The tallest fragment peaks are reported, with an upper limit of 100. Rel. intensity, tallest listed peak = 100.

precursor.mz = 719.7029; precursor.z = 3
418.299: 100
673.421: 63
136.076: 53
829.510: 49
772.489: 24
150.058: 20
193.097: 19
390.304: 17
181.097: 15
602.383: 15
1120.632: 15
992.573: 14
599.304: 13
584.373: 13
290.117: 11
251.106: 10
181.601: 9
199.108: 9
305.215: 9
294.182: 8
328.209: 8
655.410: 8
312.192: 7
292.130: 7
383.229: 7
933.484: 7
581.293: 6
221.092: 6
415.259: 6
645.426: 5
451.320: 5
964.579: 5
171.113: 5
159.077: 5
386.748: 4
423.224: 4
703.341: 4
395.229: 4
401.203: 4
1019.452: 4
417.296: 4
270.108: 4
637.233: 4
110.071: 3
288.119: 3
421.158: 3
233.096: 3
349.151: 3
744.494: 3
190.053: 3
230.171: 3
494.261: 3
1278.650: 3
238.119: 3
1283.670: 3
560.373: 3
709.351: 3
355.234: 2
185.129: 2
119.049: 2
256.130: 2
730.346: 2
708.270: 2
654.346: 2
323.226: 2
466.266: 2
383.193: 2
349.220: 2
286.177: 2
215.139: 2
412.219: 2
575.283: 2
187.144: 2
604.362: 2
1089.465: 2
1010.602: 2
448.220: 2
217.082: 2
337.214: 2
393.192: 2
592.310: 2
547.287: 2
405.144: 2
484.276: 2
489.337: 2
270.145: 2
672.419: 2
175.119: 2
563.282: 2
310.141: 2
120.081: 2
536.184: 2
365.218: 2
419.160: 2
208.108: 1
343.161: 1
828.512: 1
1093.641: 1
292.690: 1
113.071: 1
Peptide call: [+304.2071]-IPSAVGYQPTLATDMGTM [secure, 99%]
Formula: C88[13C]7H154N20[15N]2O30S2; Theoretical neutral mass: 2156.0818 Da; Precursor error: +2.3 ppm; Share of listed intensity explained: 81%; Cleavages seen: 9 of 17; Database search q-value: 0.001; Species: Mus musculus; Peptide ends: one end was not made by the enzyme; Stretches of unproven order: P2-S3, P9-G16
Peak labels:
b1 418.299
b4 673.421
Imm-Y 136.076
b6 829.510
b5 772.489
y1 150.058
int(GY-CO) 193.097
a1 390.304
int(PT-H2O) 181.097
b3 602.383
b8 1120.632
b7 992.573
int(PTLATD) 599.304
b3-H2O 584.373
y3-H2O 290.117
y2 251.106
int(PT) 199.108
tag ion 305.215
int(PTL-H2O) 294.182
b4-H2O 655.410
int(PTL) 312.192
int(YQ) 292.130
int(PTLA) 383.229
int(GY) 221.092
a4 645.426
a7 964.579
int(AV) 171.113
int(SA) 159.077
int(LATD) 401.203
y10-H2O 1019.452
int(ATD-H2O) 270.108
y6-H2O 637.233
int(ATD) 288.119
y4-H2O 421.158
y2-H2O 233.096
int(GYQ) 349.151
a5 744.494
int(PSA-H2O) 238.119
int(LA) 185.129
int(PSA) 256.130
y7-H2O 708.270
int(TLA) 286.177
int(TL) 215.139
int(PSAVG) 412.219
int(PSAVGY) 575.283
int(TL-CO) 187.144
int(VGYQ) 448.220
int(TD) 217.082
int(TDMG) 405.144
int(PTLAT) 484.276
y5-H2O 536.184
int(ATDM) 419.160

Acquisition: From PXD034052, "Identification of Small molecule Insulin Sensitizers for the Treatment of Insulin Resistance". Taxon: Mus musculus. Sample conditions: multiplex: pooled TMTpro-16plex channels of mixed experimental conditions. The enzyme used for digestion was trypsin. The fragmentation method was HCD, and the measurements were made on Orbitrap Eclipse.